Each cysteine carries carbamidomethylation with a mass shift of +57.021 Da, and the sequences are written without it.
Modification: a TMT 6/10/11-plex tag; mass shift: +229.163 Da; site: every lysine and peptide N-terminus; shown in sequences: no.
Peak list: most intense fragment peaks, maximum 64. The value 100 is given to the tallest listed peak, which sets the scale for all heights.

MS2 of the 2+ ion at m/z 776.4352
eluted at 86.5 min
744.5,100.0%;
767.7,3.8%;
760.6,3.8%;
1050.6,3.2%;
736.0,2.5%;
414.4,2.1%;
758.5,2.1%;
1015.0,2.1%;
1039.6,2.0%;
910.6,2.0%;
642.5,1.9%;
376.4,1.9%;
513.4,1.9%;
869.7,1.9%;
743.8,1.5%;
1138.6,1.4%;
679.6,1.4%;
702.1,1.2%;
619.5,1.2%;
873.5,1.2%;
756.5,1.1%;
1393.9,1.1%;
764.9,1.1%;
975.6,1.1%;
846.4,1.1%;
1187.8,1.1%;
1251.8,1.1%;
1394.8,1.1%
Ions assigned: y1 +K at 376.4 | y6 at 1039.6 | b2 +AL at 414.4 | b4 +VE at 642.5 | b5 +N at 756.5 | p-18(2+) at 767.7
Likeliest peptide: ALVENLCM[+15.9949]K (90%)
Elemental formula: C61[13C]8H120N14[15N]2O19S2
Monoisotopic mass: 1550.8566 Da
Precursor mass error: -0.5 ppm
Bonds covered: 5 of 8
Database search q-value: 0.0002

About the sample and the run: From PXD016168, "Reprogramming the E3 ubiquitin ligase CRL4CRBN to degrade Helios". The specimen is from Homo sapiens. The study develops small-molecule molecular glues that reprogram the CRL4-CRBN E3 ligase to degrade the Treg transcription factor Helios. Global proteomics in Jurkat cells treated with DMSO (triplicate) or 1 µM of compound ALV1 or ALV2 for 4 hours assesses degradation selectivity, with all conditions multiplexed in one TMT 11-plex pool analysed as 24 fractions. Recorded for this sample: run type: fraction series; strain: Jurkat; material: cells; health: T-cell acute lymphoblastic leukemia cell line; time: 4 hours; tmt channels: vehicle (DMSO) x3, ALV1 1 µM, ALV2 1 µM; fraction: 18. The protease used was trypsin. Acquired on Orbitrap Fusion Lumos with CID. MS2 resolution: low (0.5 m/z tolerance).